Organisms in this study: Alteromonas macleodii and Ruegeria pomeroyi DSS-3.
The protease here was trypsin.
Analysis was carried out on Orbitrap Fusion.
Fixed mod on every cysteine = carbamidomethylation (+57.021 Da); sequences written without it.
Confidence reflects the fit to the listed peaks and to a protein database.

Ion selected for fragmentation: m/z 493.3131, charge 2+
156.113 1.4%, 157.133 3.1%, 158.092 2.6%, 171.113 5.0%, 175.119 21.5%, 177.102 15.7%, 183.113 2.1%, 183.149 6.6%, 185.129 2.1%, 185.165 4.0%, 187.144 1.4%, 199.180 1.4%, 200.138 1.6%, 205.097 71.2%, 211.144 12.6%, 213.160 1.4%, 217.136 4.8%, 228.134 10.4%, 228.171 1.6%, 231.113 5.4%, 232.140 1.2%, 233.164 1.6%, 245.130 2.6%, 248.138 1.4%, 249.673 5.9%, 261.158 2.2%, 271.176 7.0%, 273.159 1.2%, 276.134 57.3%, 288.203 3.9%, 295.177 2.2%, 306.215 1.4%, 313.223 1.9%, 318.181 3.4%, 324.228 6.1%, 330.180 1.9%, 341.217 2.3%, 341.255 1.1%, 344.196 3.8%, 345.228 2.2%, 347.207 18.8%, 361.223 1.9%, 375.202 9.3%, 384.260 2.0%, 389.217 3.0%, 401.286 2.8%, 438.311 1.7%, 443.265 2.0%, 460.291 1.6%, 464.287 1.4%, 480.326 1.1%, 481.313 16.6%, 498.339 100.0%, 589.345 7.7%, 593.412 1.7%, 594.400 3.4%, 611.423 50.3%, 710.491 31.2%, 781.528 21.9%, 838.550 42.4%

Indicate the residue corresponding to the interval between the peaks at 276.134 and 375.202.
For a gap of 99.068, the match is valine (V), with residue mass 99.068.

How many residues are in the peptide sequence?
A total of 9 residues.

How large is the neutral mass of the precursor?
984.612 Da. Working: subtract the proton mass 1.00728 from the m/z, then multiply by 2.

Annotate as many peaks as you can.
498.339 [y(4)], 205.097 [b(2)], 276.134 [b(3)], 611.423 [y(5)], 838.550 [y(8)], 710.491 [y(6)], 781.528 [y(7)], 175.119 [y(1)], 347.207 [a(4)], 481.313 [y(4)-17], 177.102 [a(2)], 211.144 [int. IP], 228.134 [int. GAV], 375.202 [b(4)], 271.176 [y(2)-17], 183.149 [int. IP-28], 324.228 [int. IPL], 249.673 [y(4)^2], 171.113 [int. AV], 185.165 [int. VI-28], 288.203 [y(2)], 594.400 [y(5)-17], 401.286 [y(3)], 158.092 [y(1)-17], 341.217 [int. GAVI], 384.260 [y(3)-17], 306.215 [y(5)^2], 248.138 [a(3)], 213.160 [int. VI], 480.326 [y(4)-18]

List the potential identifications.
FGAVIPLIR (near certain, 99%)

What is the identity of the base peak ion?
You are looking at y(4) at m/z 498.339, which corresponds to the last 4 residues (PLIR), charge 1+.

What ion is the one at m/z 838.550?
m/z 838.550 is assigned as y(8), that is, the last 8 residues (GAVIPLIR), charge 1+.

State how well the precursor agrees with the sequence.
Referenced to the computed m/z of 493.3133, the error is -0.4 ppm.

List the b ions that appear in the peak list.
b2, b3 and b4.